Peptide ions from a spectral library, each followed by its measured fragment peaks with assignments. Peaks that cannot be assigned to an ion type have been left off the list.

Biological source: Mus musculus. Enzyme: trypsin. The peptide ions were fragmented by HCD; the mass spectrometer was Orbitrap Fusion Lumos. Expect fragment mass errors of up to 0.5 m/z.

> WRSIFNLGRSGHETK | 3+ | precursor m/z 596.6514
#1 110.2 : 18 <Imm-H>
#2 345.6 : 77 <b5²⁺>
#3 402.1 : 55 <a3>
#4 488.1 : 16 <b8²⁺>
#5 590.6 : 100 <prec-H2O³⁺>
#6 690.2 : 25 <b5>
Reliability: 90%

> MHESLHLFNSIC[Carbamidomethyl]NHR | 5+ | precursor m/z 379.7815
#1 110.4 : 100 <Imm-H>
#2 120.2 : 63 <Imm-F>
#3 175.3 : 66 <y1>
#4 269.3 : 32 <b2>
#5 312.4 : 33 <y2>
#6 368.5 : 82 <b6²⁺>
#7 424.8 : 65 <b7²⁺>
#8 426.3 : 57 <y3>
#9 498.5 : 24 <b8²⁺>
#10 586.4 : 68 <y4>
#11 587.5 : 27 <y4 isotope>
#12 598.3 : 30 <b5>
Reliability: 99%

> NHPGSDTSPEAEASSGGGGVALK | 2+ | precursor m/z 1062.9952
#1 110.1 : 7 <Imm-H>
#2 129.3 : 10 <y1-H2O>
#3 147.2 : 12 <y1>
#4 224.3 : 13 <a2>
#5 235.4 : 51 <y5-H2O²⁺ or b2-NH3>
#6 242.4 : 6 <y2-H2O>
#7 252.3 : 100 <b2>
#8 260.4 : 13 <y2>
#9 331.4 : 21 <y3>
#10 349.2 : 4 <b3>
#11 406.3 : 4 <b4>
#12 487.4 : 5 <y5>
#13 544.5 : 3 <y6>
#14 601.5 : 5 <y7>
#15 658.5 : 13 <y8>
#16 745.4 : 13 <y9>
#17 778.5 : 4 <b8-H2O>
#18 796.5 : 6 <b8>
#19 832.5 : 6 <y10>
#20 1032.6 : 3 <y12>
#21 1054.1 : 18 <prec-H2O²⁺>
#22 1222.6 : 7 <b12>
#23 1329.9 : 17 <y15>
#24 1330.9 : 4 <y15 isotope>
#25 1380.6 : 4 <b14>
Reliability: 99%

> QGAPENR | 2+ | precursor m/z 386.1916
#1 168.1 : 5 <b2-H2O>
#2 169.1 : 5 <b2-NH3>
#3 175.3 : 10 <y1>
#4 186.1 : 4 <b2>
#5 257.3 : 4 <b3>
#6 258.4 : 44 <y4²⁺>
#7 289.3 : 17 <y2>
#8 377.6 : 100 <prec-H2O²⁺>
#9 400.3 : 13 <y3-H2O>
#10 401.4 : 4 <y3-H2O isotope>
#11 418.2 : 9 <y3>
#12 419.3 : 3 <y3 isotope>
#13 483.4 : 3 <b5>
#14 515.3 : 28 <y4>
#15 586.0 : 8 <y5>
#16 587.1 : 4 <y5 isotope>
#17 643.3 : 8 <y6>
#18 644.4 : 3 <y6 isotope>
Reliability: 95%